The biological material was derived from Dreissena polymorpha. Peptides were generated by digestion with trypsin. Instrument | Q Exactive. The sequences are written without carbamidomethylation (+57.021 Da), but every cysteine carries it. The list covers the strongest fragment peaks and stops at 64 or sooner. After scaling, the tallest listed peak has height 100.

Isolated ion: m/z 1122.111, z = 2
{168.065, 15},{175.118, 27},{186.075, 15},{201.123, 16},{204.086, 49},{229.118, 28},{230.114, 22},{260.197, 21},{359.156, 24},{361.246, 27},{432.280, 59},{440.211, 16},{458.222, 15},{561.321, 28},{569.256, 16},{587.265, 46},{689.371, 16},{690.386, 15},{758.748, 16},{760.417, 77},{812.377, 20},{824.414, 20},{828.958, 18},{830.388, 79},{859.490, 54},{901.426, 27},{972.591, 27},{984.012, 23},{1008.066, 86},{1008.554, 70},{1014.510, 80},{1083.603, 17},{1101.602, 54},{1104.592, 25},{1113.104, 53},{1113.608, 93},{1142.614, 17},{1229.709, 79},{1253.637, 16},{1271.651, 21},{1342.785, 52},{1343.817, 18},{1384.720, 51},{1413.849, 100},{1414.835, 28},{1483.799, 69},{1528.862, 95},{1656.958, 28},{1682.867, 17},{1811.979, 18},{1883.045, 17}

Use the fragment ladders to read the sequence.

Precursor m/z = 1122.111, charge = 2+, neutral mass = 2242.207 Da.

The y series goes from the C-terminus, and its starting value is water plus a proton (19.018):
y2 260.197: +241.179 = a mass that would fit K + L/I
y3 361.246: +101.049 = T
y4 432.280: +71.034 = A
y5 561.321: +129.041 = E
y6 689.371: +128.050 = Q
y7 760.417: +71.046 = A
y8 859.490: +99.073 = V
y9 972.591: +113.101 = L/I
y11 1229.709: +257.118 = a mass that would fit A + W, or E + K, or E + Q
y12 1342.785: +113.076 = L/I
y? 1528.862: +186.077 = a mass that would fit W, or A + D, or E + G
y? 1656.958: +128.096 = K
From the last y ion up to MH+: 586.26 = a gap of unknown composition

b ladder, starting at 1.007 for a proton, read from the N-terminus:
b2 229.118: +228.111 = a mass that would fit D + L/I, or E + V, or M + P
b4 458.222: +229.104 = a mass that would fit Q + T
b5 587.265: +129.043 = E
b7 830.388: +243.123 = a mass that would fit D + K, or R + S
b8 901.426: +71.038 = A
b9 1014.510: +113.084 = L/I
b10 1142.614: +128.104 = K
b11 1271.651: +129.037 = E
b12 1384.720: +113.069 = L/I
b13 1483.799: +99.079 = V

Given the precursor mass, the b ion at 830.388 and the y ion at 1528.862 break bonds that are 115.03 apart: D

The steps fix [228.111 Da][229.104 Da]EKDALKELVAQEAT[241.179 Da], where a mass stands for residues that they leave open. Any L could be I.

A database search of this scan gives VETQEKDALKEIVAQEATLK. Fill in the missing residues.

The gap of 228.111 is VE, calculated 228.111.
The gap of 229.104 is TQ, calculated 229.106.
The gap of 241.179 is LK, calculated 241.179.
Peptide mass: 2242.206 Da (calculated).

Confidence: 99%
What each peak is: 201.12: a2, 229.12: b2, 230.11: int TQ, 260.20: y2, 359.16: int ETQ, 361.25: y3, 432.28: y4, 440.21: b4-H2O, 458.22: b4, 561.32: y5, 569.26: b5-H2O, 587.27: b5, 689.37: y6, 760.42: y7, 812.38: b7-H2O, 830.39: b7, 859.49: y8, 901.43: b8, 972.59: y9, 984.01: b18-NH3^2+, 1008.07: y18^2+, 1014.51: b9, 1083.60: y10-H2O, 1101.60: y10, 1113.10: precursor-H2O^2+, 1113.61: precursor-NH3^2+, 1142.61: b10, 1229.71: y11, 1253.64: b11-H2O, 1271.65: b11, 1342.79: y12, 1384.72: b12, 1413.85: y13, 1483.80: b13, 1528.86: y14, 1656.96: y15, 1682.87: b15